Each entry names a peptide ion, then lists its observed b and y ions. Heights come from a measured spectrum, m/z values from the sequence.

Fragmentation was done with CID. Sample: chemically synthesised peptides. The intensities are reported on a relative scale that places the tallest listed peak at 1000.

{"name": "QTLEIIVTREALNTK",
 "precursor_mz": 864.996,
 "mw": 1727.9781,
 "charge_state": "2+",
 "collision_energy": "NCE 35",
 "mz": [362.203,472.240,475.287,546.325,585.324,629.380,675.367,684.398,693.901,698.408,741.420,750.443,791.944,800.967,831.468,932.516,1031.584,1054.625,1144.668,1183.668,1254.705,1257.753,1367.789,1386.795,1481.832,1499.879,1582.880],
 "intensity": [375,250,375,500,250,250,375,125,375,500,125,500,375,1000,500,750,875,250,1000,375,500,500,625,500,250,125,250],
 "ann": ["y3+","b4+","y4+","y5+","b5+","y11++","y6+","b12++","y12++","b6+","b13++","y13++","b14++","y14++","y7+","y8+","y9+","b9+","y10+","b10+","b11+","y11+","b12+","y12+","b13+","y13+","b14+"]}

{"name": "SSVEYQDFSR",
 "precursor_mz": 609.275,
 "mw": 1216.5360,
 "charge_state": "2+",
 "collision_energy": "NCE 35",
 "mz": [175.071,262.151,274.140,403.182,408.188,409.219,472.709,522.243,524.246,566.246,652.305,694.304,809.331,815.368,944.411,956.400,1043.432],
 "intensity": [20,110,60,250,20,150,20,780,390,220,530,120,100,1000,790,80,220],
 "ann": ["b2+","y2+","b3+","b4+","y6++","y3+","y7++","y8++","y4+","b5+","y5+","b6+","b7+","y6+","y7+","b8+","b9+"]}

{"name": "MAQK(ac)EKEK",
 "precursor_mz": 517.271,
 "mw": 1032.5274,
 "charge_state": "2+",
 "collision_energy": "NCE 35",
 "mz": [203.085,251.128,276.155,331.143,404.250,416.232,444.218,451.751,501.249,533.293,630.292,703.398,758.387,831.457,887.429,902.494],
 "intensity": [200,20,70,250,150,310,70,860,1000,50,90,1000,200,360,330,190],
 "ann": ["b2+","b4++","y2+","b3+","y3+","y6++","b7++","y7++","b4+","y4+","b5+","y5+","b6+","y6+","b7+","y7+"]}

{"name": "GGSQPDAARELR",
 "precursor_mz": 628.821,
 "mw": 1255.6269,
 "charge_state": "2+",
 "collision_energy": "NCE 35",
 "mz": [202.082,288.203,330.141,358.214,417.246,464.254,528.283,541.765,542.221,571.799,573.347,600.310,613.258,644.384,715.421,830.448,840.396,927.501,969.438,1055.559,1082.522],
 "intensity": [10,720,60,580,60,130,30,30,140,80,10,30,40,20,420,20,70,80,1000,20,210],
 "ann": ["b3+","y2+","b4+","y6++","y3+","y8++","y9++","b11++","b6+","y10++","y4+","y11++","b7+","y5+","y6+","y7+","b9+","y8+","b10+","y9+","b11+"]}

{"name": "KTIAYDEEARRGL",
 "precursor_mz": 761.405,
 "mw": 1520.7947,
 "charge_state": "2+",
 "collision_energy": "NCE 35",
 "mz": [343.234,345.224,351.206,414.271,415.728,473.241,501.326,511.245,554.773,572.363,577.334,589.296,590.291,646.833,667.347,692.361,695.857,697.357,701.405,821.404,830.448,945.475,950.447,1021.484,1108.538,1177.585,1179.575,1292.659,1333.686],
 "intensity": [20,90,20,40,130,20,20,10,30,300,90,20,130,210,290,760,200,320,200,80,1000,60,110,20,40,60,30,20,20],
 "ann": ["b3+","y3+","y6++","b4+","y7++","y8++","y4+","b9++","y9++","y5+","b5+","b10++","y10++","y11++","b11++","b6+","b12++","y12++","y6+","b7+","y7+","y8+","b8+","b9+","y9+","b10+","y10+","y11+","b11+"]}

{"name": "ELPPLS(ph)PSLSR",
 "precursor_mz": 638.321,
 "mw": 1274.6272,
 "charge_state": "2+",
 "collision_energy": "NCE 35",
 "mz": [243.134,262.151,468.731,517.258,550.324,559.320,573.800,717.322,726.318,936.455,1014.491,1033.508],
 "intensity": [20,10,170,1000,10,10,10,10,60,20,20,30],
 "ann": ["b2+","y2+","y8++","y9++","b5+","y5+","y10++","b6+","y6+","y8+","b9+","y9+"]}